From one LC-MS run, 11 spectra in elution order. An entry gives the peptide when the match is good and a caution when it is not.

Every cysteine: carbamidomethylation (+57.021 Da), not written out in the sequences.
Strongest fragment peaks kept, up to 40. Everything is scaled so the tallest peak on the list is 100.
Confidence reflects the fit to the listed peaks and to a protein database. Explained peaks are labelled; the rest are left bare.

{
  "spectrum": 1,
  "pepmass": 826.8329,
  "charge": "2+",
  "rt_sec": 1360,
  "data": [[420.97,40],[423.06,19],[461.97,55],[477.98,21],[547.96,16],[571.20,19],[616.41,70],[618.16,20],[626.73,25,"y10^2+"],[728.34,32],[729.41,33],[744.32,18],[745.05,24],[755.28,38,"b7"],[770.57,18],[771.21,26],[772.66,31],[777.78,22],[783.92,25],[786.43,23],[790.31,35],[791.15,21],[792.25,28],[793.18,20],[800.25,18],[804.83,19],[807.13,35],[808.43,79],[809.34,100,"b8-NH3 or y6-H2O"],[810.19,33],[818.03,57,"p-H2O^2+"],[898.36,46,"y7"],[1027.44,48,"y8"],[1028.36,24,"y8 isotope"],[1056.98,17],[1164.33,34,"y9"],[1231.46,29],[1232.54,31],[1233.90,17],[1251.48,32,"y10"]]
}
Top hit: SGQESHEACTEFDR (confidence 90%)
Formula: C65H97N21O28S
Measured neutral mass: 1651.651 Da

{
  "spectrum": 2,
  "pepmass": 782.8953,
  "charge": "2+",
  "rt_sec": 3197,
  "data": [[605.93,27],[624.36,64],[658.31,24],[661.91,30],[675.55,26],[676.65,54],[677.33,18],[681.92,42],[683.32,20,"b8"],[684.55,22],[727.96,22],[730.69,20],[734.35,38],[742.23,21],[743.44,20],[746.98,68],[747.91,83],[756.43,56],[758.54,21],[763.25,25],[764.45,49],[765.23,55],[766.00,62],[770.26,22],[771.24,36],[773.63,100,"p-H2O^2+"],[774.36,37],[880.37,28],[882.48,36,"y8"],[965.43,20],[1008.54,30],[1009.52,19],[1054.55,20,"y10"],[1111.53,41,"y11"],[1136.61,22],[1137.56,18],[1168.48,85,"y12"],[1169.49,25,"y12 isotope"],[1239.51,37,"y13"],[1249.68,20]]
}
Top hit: VLLAGGGDGDYADTLK (confidence 90%)
Formula: C68H109N17O25
Measured neutral mass: 1563.776 Da

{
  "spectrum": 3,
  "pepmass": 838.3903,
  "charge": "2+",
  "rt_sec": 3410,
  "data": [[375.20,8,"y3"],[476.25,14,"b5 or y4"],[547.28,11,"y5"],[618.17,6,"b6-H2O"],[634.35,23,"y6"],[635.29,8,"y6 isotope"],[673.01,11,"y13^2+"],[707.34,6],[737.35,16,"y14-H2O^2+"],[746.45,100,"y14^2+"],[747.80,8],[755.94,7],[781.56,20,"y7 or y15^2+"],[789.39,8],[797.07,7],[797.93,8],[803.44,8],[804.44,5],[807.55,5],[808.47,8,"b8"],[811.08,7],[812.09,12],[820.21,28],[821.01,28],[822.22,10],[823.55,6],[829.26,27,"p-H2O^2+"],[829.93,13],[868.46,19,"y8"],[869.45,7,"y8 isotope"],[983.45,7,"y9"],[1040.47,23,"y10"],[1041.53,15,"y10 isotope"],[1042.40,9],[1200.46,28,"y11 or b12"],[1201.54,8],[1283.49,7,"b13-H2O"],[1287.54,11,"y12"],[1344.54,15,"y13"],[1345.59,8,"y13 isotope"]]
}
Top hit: LAFGSCGDSFSATSIR (confidence 99%)
Formula: C71H110N20O25S
Measured neutral mass: 1674.766 Da

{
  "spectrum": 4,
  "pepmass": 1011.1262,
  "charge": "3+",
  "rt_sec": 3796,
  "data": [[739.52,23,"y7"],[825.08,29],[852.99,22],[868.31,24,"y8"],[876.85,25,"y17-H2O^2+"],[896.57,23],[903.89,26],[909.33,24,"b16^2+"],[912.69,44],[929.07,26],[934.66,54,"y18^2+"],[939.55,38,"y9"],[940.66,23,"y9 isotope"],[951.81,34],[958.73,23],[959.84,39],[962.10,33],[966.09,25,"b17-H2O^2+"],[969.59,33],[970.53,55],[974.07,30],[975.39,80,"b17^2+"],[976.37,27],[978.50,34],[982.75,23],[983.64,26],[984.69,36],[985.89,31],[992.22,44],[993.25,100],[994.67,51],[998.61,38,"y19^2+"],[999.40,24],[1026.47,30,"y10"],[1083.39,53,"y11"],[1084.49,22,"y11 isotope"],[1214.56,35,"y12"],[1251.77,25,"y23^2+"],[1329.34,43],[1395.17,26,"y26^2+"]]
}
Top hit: LEGTEEETFKPAIEQDMGSAEEAYAGTK (confidence 90%)
Formula: C129H199N31O51S
Measured neutral mass: 3030.357 Da

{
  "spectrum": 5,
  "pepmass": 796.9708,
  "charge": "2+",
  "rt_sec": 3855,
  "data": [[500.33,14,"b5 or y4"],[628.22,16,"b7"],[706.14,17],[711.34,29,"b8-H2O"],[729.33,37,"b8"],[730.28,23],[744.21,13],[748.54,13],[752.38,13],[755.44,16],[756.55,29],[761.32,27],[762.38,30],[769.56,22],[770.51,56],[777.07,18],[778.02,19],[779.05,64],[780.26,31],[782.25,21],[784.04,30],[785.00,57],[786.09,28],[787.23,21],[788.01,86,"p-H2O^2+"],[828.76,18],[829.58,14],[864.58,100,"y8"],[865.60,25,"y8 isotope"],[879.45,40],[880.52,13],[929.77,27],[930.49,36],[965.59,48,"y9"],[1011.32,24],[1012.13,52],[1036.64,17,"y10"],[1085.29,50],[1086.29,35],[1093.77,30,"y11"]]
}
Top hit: LLSDAGATPPAVVLIR (confidence 90%)
Formula: C72H125N19O21
Measured neutral mass: 1591.927 Da

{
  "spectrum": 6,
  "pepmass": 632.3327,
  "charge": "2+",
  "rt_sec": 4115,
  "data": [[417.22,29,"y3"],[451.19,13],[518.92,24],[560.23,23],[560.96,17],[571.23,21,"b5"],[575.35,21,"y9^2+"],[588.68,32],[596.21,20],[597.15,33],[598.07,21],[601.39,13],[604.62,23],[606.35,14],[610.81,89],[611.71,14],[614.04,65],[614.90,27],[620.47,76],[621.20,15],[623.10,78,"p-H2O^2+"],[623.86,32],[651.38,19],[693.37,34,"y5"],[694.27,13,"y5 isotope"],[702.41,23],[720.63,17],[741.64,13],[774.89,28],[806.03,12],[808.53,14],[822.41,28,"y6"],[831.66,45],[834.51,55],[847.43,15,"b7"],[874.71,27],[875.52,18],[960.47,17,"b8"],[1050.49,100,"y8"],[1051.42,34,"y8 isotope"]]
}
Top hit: NVDLEYLLER (confidence 99%)
Formula: C56H90N14O19
Measured neutral mass: 1262.651 Da

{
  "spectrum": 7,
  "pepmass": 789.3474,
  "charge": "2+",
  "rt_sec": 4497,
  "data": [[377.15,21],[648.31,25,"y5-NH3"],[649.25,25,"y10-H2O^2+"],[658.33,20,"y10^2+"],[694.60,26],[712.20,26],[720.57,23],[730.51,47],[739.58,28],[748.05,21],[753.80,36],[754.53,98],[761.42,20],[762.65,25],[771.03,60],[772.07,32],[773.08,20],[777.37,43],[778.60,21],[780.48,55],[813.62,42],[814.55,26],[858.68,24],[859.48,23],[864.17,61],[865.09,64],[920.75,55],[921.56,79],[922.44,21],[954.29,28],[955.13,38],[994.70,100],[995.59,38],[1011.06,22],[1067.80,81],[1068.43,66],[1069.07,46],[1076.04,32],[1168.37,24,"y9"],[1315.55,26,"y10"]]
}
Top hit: VYFDSWDEFVDR (confidence 90%)
Formula: C74H96N16O23
Measured neutral mass: 1576.680 Da

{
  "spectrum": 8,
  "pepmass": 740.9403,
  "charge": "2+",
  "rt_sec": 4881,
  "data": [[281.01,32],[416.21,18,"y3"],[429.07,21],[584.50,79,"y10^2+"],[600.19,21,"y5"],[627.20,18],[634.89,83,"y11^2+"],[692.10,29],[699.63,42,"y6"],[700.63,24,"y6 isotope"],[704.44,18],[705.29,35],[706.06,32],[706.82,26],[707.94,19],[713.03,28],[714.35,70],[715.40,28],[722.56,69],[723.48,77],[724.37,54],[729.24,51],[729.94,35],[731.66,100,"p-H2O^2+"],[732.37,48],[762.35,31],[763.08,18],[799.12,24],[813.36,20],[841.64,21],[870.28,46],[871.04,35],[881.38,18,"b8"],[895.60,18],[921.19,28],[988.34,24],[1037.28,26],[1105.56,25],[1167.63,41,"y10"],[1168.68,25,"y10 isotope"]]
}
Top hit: LVTPEELVLALQR (confidence 90%)
Formula: C67H117N17O20
Measured neutral mass: 1479.866 Da

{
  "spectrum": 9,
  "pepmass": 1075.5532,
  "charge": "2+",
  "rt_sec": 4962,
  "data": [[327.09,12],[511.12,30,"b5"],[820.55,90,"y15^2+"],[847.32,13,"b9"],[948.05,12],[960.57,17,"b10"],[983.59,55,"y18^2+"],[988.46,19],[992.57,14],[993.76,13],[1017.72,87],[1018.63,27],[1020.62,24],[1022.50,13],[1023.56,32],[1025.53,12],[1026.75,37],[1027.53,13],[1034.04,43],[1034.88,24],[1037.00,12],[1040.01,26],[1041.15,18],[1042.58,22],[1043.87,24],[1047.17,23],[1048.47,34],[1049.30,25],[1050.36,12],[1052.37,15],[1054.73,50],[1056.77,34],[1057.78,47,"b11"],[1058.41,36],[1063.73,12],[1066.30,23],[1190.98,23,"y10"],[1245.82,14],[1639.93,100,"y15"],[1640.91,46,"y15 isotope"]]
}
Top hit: PSPNDPPAALPLTLDLEDFK (confidence 90%)
Formula: C98H152N22O32
Measured neutral mass: 2149.092 Da

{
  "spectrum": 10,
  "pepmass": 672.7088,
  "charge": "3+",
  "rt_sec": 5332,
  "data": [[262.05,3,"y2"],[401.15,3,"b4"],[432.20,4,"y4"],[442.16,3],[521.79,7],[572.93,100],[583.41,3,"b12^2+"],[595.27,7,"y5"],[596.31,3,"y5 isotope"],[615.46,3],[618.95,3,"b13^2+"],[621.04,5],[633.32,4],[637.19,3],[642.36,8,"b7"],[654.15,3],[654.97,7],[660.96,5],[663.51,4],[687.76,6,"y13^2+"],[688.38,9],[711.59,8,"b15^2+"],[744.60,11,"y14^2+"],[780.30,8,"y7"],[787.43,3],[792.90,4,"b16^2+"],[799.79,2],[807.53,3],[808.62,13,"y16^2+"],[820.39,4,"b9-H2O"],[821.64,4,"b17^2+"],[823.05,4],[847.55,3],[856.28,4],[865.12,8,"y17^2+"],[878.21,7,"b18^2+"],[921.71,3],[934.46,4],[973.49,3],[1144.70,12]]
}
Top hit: SSILGALPVDVIANAYGISR (confidence 90%)
Formula: C90H150N24O28
Measured neutral mass: 2015.105 Da

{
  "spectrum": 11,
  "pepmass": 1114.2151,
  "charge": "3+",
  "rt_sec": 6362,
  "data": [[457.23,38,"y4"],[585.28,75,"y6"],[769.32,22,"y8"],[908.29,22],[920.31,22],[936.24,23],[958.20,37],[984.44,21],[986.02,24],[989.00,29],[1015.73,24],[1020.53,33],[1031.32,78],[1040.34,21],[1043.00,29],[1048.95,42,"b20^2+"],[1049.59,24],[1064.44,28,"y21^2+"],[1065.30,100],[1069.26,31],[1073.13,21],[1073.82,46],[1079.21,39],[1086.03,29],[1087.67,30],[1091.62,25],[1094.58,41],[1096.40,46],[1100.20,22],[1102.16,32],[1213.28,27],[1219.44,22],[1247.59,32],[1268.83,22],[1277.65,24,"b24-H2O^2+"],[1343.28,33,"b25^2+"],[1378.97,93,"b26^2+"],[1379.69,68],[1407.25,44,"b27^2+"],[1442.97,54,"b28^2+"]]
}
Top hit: QIGDEEIDENALEQALSAAVTCTILAGAGPQR (confidence 60%); anything else (confidence 40%)
Measured neutral mass: 3339.623 Da

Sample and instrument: The digest was prepared with trypsin. The fragmentation method was CID. Fragments were measured at unit resolution, so match them within 0.5 m/z.